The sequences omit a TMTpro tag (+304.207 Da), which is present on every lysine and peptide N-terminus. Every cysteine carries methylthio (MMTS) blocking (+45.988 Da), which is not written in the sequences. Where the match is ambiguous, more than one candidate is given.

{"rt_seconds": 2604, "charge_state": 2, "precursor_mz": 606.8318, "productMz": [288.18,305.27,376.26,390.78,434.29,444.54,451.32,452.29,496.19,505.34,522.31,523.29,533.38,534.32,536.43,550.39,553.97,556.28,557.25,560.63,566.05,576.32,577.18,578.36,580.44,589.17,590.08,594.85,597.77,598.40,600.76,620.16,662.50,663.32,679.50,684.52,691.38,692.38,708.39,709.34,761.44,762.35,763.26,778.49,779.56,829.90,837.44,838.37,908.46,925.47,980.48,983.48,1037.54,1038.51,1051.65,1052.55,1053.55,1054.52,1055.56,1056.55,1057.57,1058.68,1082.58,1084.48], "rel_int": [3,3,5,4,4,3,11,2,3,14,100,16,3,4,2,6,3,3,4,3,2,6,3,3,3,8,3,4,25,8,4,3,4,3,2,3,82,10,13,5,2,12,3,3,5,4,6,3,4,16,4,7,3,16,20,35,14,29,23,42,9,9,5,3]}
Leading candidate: AEADAYIR
Certainty: 0.99
Mods: only the fixed ones
Formula: C47[13C]7H86N12[15N]2O17
Calculated mass: 1211.6471 Da
Precursor error: +1.6 ppm
Cleavages seen: 7 of 7
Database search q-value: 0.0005
Observed mass: 1211.649 Da
Residues the ladder does not order: none
Matched peaks: 288.18 y2, 376.26 b1, 434.29 y3-NH3, 451.32 y3, 452.29 y3 M+1, 505.34 b2, 522.31 y4, 523.29 y4 M+1, 576.32 b3, 597.77 parent-H2O^2, 691.38 b4, 692.38 b4 M+1, 708.39 y6, 709.34 y6 M+1, 762.35 b5, 763.26 b5 M+1, 837.44 y7, 838.37 y7 M+1, 925.47 b6, 1038.51 b7

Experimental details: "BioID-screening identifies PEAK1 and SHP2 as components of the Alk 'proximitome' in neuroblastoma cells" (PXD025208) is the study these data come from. The sample was sourced from Homo sapiens. Recorded for this sample: strain: neuroblastoma cell line expressing inducible ALK-BirA*; material: cells; extract: streptavidin pull-down of biotinylated proteins. The protein sample was treated with trypsin for digestion. Data were collected with CID fragmentation on Orbitrap Fusion Lumos. The fragment scans are low resolution (about ±0.5 m/z).